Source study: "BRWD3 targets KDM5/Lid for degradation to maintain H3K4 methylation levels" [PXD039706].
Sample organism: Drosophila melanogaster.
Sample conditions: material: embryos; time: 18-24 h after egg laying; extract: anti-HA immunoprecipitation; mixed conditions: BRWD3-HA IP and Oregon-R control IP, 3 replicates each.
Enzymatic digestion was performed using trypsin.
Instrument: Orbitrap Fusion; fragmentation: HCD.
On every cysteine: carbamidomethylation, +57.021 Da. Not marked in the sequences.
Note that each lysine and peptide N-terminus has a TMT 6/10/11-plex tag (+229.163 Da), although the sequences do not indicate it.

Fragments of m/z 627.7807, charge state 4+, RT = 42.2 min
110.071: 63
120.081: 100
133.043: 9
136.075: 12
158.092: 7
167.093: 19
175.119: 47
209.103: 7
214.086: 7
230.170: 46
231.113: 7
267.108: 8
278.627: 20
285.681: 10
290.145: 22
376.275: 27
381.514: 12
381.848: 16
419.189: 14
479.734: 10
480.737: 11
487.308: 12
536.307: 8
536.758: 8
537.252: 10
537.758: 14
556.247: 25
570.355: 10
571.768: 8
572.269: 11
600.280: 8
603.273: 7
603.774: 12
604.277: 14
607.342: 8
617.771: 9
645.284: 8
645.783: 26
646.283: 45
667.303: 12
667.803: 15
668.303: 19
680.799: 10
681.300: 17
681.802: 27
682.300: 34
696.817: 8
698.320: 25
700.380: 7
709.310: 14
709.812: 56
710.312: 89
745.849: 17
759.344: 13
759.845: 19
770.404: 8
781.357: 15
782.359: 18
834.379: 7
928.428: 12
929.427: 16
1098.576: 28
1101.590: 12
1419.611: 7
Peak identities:
y(1) +R: 175.119
y(2) +D: 290.145
y(3) +E: 419.189
y(4) +H: 556.247
y(4)^2: 278.627
y(6) +AA: 698.320
b(6)^2: 479.734
b(7)^2 +N: 536.758
b(9)^2 +CG: 645.284
b(10)^2 +A: 680.799
b(11)^2 +G: 709.310
y(1)-NH3: 158.092
y(6)-NH3: 681.300
y(7)-CH4SO: 781.357
y(8)-CH4SO: 928.428
immonium H: 110.071
immonium F: 120.081
immonium C(cam): 133.043
whole tag: 230.170
Top candidate: RECPGENCGAGVFM(+15.99)AAHEDR
Probability correct: 0.99
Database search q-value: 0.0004
Source protein: Ubiquitin-ribosomal protein eS31 fusion protein (RpS27A, P15357)
Taxon: Drosophila melanogaster
Stretches of unproven order: R1-E6, C8-G9, V12-M14